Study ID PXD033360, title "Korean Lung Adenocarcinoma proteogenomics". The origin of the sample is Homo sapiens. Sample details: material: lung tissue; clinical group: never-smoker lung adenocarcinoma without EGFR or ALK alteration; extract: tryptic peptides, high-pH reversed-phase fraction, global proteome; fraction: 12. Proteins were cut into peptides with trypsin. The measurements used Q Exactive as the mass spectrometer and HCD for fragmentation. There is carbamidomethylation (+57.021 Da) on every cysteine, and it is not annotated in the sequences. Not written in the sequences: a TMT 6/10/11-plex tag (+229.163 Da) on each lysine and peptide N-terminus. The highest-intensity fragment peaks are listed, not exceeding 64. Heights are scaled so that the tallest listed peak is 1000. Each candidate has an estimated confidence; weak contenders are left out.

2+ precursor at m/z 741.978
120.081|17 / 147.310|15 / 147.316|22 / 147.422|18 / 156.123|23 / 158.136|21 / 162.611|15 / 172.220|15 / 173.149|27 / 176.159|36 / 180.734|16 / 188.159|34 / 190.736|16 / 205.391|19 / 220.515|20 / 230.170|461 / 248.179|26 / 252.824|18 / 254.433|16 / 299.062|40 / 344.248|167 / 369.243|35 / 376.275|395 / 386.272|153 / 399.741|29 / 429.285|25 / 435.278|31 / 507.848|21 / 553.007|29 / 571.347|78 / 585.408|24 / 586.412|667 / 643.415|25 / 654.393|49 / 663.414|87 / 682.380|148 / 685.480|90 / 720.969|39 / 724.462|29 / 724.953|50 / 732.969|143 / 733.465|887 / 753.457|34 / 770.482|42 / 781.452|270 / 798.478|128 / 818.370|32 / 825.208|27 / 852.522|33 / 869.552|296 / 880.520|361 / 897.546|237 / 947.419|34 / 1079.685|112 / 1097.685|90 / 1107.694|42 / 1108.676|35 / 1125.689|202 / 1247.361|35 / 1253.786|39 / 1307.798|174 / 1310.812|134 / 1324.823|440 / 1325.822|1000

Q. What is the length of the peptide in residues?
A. Number of residues: 9.

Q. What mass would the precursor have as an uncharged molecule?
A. A neutral mass of 1481.941 Da follows from (m/z − 1.00728) × 2.

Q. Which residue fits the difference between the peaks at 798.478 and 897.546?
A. The gap comes to 99.068. The residue that fits is valine (V), residue mass 99.068.

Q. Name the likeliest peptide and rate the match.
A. RGQQVVPLK [very likely]

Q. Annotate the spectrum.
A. tag ion 230.170 | y1 376.275 | b1 386.272 | b5²⁺ 399.741 | b3 571.347 | y3 586.412 | b4-NH3 682.380 | y4 685.480 | p-H2O²⁺ 732.969 | p-NH3²⁺ 733.465 | a5 770.482 | b5-NH3 781.452 | b5 798.478 | a6 869.552 | b6-NH3 880.520 | b6 897.546 | y8 1097.685

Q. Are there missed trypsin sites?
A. 1 left uncut: after R1.

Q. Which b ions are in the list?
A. b1, b3, b5 and b6.

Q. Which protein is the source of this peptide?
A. Periplakin (PPL, O60437), residues 384 to 392.

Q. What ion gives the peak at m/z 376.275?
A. At m/z 376.275 the ion is y1, which denotes the last residue (K), charge 1+.